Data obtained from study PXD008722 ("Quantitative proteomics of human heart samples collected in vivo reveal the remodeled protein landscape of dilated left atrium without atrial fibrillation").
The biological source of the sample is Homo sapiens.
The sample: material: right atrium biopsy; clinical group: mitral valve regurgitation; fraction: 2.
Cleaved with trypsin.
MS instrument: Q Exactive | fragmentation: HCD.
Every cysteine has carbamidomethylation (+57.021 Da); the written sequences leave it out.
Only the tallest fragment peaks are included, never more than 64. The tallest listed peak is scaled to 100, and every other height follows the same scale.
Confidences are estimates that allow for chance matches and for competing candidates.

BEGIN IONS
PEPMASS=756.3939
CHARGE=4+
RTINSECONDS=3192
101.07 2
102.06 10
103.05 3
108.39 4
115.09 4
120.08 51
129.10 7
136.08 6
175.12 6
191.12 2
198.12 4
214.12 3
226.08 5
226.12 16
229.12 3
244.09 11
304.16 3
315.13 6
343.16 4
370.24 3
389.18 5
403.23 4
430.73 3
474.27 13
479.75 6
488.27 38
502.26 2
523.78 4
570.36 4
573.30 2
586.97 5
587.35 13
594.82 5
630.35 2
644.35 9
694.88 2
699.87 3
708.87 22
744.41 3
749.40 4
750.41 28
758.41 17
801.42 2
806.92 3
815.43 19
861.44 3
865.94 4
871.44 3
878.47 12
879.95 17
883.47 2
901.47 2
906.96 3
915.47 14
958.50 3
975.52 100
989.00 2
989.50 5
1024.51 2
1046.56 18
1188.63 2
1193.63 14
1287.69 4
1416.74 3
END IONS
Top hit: KAGLSLKDM(ox)DLVEVNEAFAPQYLAVER, 99%
Calculated mass: 3021.5481 Da; Explained intensity: 93%; Bonds covered: 18 of 26; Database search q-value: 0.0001; Protein's organism: Homo sapiens; Neutral mass: 3021.546 Da; Order taken from the database: K1-L4, S5-L6, K7-L11
Matched peaks: y(1) 175.12; y(2) 304.16; y(3) 403.23; y(4) 474.27; y(5) 587.35; y(6) 750.41; y(7) 878.47; y(8) 975.52; y(8)++ 488.27; y(9) 1046.56; y(9)++ 523.78; y(10) 1193.63; b(4) 370.24; b(6) 570.36; b(11) 1188.63; b(11)++ 594.82; b(12) 1287.69; b(12)++ 644.35; b(13) 1416.74; b(13)++ 708.87; b(14)++ 758.41; b(15)++ 815.43; b(16)++ 879.95; b(16)+++ 586.97; b(17)++ 915.47; b(18)++ 989.00; b(19)++ 1024.51; y(7)-NH3 861.44; y(7)-H2O++ 430.73; y(8)-NH3 958.50; y(8)-NH3++ 479.75; b(3)-H2O++ 120.08; b(13)-H2O++ 699.87; b(14)-H2O++ 749.40; b(15)-NH3++ 806.92; b(16)-NH3++ 871.44; b(17)-NH3++ 906.96; internal PQ-CO 198.12; internal VN 214.12; internal NE-H2O 226.08; internal PQ 226.12; internal DL 229.12; internal NE 244.09; internal NEA 315.13; internal EVN 343.16; internal PQY 389.18; internal PQYL 502.26; internal PQYLA 573.30; imm. Q 101.07; imm. E 102.06; imm. Y 136.08; b(18)++ M+1 989.50